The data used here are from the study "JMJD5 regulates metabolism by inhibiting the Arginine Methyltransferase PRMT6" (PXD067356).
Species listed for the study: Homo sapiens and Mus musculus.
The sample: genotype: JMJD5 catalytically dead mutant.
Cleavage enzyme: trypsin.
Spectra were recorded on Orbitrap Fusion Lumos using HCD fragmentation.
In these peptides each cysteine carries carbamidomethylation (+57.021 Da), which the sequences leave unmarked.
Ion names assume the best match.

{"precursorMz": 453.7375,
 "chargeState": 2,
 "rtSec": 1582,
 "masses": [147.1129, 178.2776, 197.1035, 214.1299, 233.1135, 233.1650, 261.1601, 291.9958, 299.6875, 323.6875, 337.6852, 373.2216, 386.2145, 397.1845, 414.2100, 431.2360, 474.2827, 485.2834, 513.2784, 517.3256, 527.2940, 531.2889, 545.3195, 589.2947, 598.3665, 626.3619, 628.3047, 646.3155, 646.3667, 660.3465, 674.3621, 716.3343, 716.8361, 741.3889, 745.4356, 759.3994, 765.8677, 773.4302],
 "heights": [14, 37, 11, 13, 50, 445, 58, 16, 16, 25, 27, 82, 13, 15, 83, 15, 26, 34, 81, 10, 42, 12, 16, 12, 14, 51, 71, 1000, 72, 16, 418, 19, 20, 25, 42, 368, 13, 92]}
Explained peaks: 214.1299 internal GR, 233.1135 y2, 233.1650 a2, 261.1601 b2, 337.6852 b6++, 414.2100 internal GRAE, 474.2827 b4, 517.3256 a5, 545.3195 b5, 589.2947 y5, 628.3047 y6-H2O, 646.3155 y6, 646.3667 a6, 674.3621 b6, 741.3889 y7-H2O, 745.4356 a7, 759.3994 y7, 773.4302 b7
Peptide call: FLGRAEVD, probability 0.99
Calculated mass: 905.4607 Da
Error: -0.3 ppm
Bonds covered: 7 of 7
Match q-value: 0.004
Stretches of unproven order: none